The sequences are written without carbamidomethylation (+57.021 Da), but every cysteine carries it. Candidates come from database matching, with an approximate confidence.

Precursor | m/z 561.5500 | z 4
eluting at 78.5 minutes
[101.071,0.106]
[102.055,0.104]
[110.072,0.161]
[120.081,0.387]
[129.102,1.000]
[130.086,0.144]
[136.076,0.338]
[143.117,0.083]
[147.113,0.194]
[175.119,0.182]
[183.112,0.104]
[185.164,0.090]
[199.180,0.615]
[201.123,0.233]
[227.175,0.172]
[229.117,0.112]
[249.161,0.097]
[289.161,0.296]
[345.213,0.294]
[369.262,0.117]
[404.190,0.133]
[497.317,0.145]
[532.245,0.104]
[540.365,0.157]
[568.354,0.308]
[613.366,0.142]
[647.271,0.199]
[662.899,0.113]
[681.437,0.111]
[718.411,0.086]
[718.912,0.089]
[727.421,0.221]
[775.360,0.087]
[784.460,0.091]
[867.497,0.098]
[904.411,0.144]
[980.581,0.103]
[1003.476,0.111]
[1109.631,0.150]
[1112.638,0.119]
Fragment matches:
- y1, 175.119
- y3, 289.161
- y4, 404.190
- y5, 532.245
- y6, 647.271
- y7, 775.360
- y8, 904.411
- y9, 1003.476
- b3, 369.262
- b4, 497.317
- b4(2+), 249.161
- b5, 568.354
- b6, 681.437
- b8, 867.497
- b9, 980.581
- b2-NH3(2+), 120.081
- imm. Q, 101.071
- imm. E, 102.055
Assignment: RVLQALEGLKMVEKDQDGGR with an M+1 precursor
Conf.: high, 90%
Other contenders: n/a
Modifications: none
Molecular formula: C94H164N30O31S
Calculated mass: 2241.1899 Da
Matched intensity: 38%
From protein: Small ribosomal subunit protein eS19 (RPS19, P39019)
Taxon: Homo sapiens
Measured neutral mass: 2242.171 Da (M+1 peak)
Residues whose order the peaks leave open: R1-L3, E7-G8, K10-M11

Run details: Source species: Homo sapiens. The sample: material: primary fibroblasts; treatment: untreated control; extract: nuclear protein fraction; method: LC-MS/MS Q Exactive, data-dependent, label-free. The proteins were cleaved with trypsin. Precursor fragmentation: HCD.